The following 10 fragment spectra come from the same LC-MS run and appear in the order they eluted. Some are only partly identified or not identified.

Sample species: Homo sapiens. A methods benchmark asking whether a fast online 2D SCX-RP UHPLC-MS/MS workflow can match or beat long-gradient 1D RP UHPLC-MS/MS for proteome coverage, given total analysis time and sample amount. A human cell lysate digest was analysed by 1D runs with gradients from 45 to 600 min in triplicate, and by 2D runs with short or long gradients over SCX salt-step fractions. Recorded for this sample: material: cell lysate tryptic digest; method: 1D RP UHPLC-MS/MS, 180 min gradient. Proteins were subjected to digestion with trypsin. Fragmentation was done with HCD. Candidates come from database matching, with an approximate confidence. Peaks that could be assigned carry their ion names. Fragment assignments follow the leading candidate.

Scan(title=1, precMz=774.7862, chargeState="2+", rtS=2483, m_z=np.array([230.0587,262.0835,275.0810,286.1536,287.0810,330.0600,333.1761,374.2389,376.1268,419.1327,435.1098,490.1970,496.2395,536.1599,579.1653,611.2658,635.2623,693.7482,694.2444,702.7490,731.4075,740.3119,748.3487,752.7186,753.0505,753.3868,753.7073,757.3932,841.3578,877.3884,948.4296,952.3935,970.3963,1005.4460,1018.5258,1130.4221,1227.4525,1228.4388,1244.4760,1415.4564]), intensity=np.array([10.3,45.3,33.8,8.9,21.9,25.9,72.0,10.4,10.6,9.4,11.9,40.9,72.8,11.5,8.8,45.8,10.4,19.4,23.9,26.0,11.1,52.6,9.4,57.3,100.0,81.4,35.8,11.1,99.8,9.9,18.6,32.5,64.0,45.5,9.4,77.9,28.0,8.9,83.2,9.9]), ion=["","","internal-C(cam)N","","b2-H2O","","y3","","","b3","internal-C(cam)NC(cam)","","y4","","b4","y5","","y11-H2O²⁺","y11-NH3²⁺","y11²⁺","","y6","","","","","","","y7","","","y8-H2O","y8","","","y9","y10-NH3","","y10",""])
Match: (carb)-TC(cam)NC(cam)ETEDYGEK (confidence 99%)

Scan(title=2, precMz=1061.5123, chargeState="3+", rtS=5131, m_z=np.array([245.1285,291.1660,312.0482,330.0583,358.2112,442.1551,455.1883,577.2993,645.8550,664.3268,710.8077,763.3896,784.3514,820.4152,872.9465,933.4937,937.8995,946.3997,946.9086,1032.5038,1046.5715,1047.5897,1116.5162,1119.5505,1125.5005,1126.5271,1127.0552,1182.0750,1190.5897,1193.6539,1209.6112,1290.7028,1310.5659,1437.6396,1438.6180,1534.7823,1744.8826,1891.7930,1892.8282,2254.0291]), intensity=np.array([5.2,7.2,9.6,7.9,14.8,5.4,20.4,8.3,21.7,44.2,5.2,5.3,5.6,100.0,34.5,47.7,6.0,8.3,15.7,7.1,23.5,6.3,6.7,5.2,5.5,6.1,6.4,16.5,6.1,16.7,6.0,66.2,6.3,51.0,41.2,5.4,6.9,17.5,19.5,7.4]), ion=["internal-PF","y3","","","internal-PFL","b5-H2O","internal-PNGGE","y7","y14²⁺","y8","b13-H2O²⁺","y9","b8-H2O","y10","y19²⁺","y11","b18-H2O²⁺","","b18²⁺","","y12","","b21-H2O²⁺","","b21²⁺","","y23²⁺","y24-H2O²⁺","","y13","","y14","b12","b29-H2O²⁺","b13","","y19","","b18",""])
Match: AGDSEQTLQN(deam)HQQPNGGEPFLIGVSGGTASGK (confidence 40%); or AGDSEQTLQNHQ(deam)QPNGGEPFLIGVSGGTASGK (confidence 20%); or AGDSEQ(deam)TLQNHQQPNGGEPFLIGVSGGTASGK (confidence 10%); or AGDSEQTLQ(deam)NHQQPNGGEPFLIGVSGGTASGK (confidence 5%)

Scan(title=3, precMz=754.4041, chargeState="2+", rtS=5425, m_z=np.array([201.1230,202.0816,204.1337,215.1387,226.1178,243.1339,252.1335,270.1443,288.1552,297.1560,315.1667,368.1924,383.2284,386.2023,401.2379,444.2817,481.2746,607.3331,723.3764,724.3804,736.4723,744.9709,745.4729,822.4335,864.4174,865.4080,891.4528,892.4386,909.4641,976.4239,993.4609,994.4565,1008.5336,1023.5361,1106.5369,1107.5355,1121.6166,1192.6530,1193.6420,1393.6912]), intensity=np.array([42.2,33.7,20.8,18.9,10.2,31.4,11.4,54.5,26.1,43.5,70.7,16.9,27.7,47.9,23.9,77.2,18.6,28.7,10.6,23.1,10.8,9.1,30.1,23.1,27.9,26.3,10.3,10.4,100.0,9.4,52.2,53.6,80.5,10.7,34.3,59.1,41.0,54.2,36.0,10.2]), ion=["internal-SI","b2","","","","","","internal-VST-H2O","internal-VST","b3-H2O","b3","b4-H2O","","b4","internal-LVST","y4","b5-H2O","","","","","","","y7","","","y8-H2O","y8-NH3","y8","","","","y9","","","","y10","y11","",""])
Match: NSIALVSTNYPLSK as its M+1 isotope (confidence 90%)

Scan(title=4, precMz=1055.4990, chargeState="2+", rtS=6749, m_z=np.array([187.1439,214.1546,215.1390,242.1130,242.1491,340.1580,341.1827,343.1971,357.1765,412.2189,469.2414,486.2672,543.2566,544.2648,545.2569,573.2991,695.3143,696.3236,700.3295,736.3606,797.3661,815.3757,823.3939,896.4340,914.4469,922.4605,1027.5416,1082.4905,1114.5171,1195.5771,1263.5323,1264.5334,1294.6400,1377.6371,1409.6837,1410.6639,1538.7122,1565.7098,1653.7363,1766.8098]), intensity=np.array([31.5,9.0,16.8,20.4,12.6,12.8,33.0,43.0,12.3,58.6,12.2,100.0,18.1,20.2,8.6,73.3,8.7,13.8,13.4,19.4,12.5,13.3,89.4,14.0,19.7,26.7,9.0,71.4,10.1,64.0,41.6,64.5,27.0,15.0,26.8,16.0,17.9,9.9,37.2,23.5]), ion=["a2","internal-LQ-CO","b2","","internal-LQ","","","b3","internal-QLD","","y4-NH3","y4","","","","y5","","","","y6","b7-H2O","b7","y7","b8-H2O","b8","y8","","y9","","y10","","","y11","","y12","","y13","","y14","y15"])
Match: TLQLDEDVLC(cam)VSYSPNQK as its M+1 isotope (confidence 90%)

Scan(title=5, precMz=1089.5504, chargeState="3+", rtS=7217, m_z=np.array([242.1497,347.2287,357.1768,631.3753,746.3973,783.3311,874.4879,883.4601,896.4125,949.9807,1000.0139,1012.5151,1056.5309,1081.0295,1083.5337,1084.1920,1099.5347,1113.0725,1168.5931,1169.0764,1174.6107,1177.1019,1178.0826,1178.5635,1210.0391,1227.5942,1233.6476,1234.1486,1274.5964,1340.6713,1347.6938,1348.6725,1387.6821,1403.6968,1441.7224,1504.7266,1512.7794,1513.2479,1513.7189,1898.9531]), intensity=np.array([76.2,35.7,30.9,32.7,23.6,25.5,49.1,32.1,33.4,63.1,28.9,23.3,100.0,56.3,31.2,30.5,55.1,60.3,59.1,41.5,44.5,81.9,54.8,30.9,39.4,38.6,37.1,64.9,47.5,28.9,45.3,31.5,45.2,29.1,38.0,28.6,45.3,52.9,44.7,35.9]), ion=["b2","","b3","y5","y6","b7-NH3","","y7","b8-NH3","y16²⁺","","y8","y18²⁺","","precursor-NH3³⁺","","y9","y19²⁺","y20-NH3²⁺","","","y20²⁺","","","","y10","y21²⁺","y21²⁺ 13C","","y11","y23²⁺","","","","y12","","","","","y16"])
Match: LQDSQNNLQINVSELQTLQSEHDTLLER as its M+1 isotope (confidence 85%)

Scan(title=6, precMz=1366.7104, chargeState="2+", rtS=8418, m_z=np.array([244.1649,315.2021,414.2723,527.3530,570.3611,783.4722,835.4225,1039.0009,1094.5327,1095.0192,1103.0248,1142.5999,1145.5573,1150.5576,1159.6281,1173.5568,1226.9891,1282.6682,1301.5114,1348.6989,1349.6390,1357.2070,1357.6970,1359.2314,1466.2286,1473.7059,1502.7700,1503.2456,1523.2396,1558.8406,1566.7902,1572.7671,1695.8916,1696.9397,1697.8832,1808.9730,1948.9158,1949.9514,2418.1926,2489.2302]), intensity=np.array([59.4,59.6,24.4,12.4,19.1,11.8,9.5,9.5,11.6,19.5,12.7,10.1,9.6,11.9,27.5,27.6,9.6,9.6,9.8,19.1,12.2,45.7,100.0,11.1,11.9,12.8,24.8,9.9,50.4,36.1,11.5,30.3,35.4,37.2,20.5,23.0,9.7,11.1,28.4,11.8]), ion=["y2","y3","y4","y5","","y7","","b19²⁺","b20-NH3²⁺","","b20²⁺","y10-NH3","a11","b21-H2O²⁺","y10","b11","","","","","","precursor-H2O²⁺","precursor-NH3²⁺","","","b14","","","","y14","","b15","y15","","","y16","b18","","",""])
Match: ETFASTASQLHSNVVNYVQQIVAPK as its M+1 isotope (confidence 90%)

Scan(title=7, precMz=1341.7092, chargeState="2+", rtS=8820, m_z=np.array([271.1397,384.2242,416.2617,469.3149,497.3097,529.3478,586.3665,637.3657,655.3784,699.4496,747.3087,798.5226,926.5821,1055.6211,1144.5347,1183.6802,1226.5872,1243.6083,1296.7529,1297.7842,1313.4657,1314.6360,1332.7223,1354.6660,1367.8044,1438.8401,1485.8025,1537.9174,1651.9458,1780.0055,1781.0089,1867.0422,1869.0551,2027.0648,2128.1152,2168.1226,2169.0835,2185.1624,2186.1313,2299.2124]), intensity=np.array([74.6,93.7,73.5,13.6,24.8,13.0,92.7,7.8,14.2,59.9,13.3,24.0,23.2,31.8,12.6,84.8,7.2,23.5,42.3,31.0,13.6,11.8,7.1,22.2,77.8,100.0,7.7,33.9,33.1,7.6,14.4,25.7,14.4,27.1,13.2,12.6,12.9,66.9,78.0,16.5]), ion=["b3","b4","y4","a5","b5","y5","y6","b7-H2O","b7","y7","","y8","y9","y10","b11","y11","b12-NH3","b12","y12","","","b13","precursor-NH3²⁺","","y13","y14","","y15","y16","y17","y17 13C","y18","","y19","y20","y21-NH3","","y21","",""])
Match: AAQLIGTC(cam)SQNVAAIQEQVLGLGALR as its M+1 isotope (confidence 90%)

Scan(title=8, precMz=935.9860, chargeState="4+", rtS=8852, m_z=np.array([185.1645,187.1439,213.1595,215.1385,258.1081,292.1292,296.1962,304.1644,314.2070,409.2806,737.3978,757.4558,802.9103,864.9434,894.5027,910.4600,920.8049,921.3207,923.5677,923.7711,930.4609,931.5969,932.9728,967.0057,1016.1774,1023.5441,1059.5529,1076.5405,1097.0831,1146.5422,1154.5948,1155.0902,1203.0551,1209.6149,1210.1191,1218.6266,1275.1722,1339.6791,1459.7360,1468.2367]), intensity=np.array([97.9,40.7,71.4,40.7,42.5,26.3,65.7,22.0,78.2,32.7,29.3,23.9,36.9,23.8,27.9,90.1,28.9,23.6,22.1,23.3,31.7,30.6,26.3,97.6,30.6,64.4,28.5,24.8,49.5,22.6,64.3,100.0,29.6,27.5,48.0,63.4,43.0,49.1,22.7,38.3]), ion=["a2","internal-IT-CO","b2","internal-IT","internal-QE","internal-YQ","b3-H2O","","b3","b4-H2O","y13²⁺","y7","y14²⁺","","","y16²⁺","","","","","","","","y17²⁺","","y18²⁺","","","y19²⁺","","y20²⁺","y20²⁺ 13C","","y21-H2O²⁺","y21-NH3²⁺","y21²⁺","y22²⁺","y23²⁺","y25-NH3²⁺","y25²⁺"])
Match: VITLSYQEQELQDFLLSQMSQHQVHAVQQLAK as its M+1 isotope (confidence 85%)

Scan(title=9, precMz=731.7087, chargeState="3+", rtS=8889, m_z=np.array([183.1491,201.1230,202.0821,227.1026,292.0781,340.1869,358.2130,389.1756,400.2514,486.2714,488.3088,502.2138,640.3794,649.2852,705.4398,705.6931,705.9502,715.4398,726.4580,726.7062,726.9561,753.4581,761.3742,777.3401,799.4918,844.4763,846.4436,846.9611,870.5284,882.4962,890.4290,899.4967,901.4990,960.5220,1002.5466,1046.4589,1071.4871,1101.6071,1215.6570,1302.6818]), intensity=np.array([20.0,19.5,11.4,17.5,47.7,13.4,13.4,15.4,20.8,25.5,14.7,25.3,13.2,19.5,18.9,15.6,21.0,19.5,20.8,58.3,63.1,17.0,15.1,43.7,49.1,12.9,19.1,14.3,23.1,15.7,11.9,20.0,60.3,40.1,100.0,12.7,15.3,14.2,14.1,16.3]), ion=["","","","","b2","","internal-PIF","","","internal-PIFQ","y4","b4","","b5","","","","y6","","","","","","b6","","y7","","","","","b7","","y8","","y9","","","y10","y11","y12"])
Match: MC(cam)PIFQISNVTGENLDLLK as its M+1 isotope (confidence 90%)

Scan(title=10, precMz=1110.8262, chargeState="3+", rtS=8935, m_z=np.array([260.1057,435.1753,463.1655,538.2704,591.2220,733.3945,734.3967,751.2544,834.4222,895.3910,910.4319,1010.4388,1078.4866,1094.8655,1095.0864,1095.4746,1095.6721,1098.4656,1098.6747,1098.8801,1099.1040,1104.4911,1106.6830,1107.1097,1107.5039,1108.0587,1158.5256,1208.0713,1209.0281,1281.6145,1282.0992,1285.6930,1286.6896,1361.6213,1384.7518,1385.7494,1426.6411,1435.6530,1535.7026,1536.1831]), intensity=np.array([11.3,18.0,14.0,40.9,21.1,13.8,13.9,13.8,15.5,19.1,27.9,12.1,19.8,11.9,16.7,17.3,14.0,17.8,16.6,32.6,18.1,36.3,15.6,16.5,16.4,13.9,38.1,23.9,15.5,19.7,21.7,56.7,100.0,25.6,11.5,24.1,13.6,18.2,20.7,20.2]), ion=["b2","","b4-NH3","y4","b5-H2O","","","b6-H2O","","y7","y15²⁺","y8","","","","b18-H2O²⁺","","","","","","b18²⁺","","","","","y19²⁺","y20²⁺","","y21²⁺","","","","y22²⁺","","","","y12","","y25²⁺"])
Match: QMGYQ(deam)C(cam)FVSFFDLRDPSQIDNNEPYMK (confidence 45%); or QMGYQC(cam)FVSFFDLRDPSQIDNNEPYMK as its M+1 isotope (confidence 35%); or Q(deam)MGYQC(cam)FVSFFDLRDPSQIDNNEPYMK (confidence 5%)